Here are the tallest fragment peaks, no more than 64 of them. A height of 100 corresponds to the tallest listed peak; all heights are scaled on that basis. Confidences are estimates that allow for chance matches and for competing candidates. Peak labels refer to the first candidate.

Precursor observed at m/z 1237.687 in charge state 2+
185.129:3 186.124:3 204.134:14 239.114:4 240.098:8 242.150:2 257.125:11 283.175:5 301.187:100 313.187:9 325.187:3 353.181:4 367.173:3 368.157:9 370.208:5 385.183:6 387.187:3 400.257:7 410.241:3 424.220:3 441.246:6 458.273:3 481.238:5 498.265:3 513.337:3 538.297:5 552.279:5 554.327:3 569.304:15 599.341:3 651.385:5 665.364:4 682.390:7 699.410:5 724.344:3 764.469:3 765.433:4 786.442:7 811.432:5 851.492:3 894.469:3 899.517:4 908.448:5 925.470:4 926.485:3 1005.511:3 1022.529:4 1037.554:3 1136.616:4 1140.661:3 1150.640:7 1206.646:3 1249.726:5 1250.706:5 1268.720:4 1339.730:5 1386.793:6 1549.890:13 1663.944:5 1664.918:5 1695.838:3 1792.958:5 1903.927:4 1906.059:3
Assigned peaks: 185.129 -> b2, 186.124 -> y2-H2O, 204.134 -> y2, 242.150 -> internal-IQ, 257.125 -> internal-QQ, 283.175 -> y3-H2O, 301.187 -> y3, 313.187 -> b3, 325.187 -> internal-NPL, 370.208 -> internal-IQQ, 385.183 -> internal-QQQ, 387.187 -> internal-LSGE, 400.257 -> y4, 410.241 -> internal-PLAQ, 424.220 -> b4-NH3, 441.246 -> b4, 498.265 -> internal-IQQQ, 513.337 -> y5, 538.297 -> internal-PLAQQ, 552.279 -> b5-NH3, 569.304 -> b5, 651.385 -> internal-PLAQQI, 665.364 -> b6-NH3, 682.390 -> b6, 699.410 -> y7, 786.442 -> y8, 811.432 -> b7, 899.517 -> y9, 908.448 -> b8-NH3, 925.470 -> b8, 1005.511 -> b9-NH3, 1022.529 -> b9, 1136.616 -> y21-H2O++, 1140.661 -> y11, 1206.646 -> b11, 1250.706 -> y12-H2O, 1268.720 -> y12, 1549.890 -> y15, 1663.944 -> y16, 1792.958 -> y17, 1906.059 -> y18
Plausible peptides: {"AIQQQIENPLAQQILSGELVPGK": "99%"}
Modifications: none; Formula: C109H184N30O35; Theoretical neutral mass: 2473.3540 Da; Intensity explained: 76%; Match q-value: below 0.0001; Observed mass: 2473.359 Da

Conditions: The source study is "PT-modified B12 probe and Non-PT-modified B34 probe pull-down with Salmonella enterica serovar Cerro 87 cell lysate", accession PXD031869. Organism of origin: Salmonella enterica subsp. enterica serovar Cerro. The sample: strain: Cerro 87; material: cell lysate pull-down; medium: LB; treatment: PT-modified DNA probe B12 pull-down. The peptides result from digestion with trypsin. The measurements were made on Q Exactive.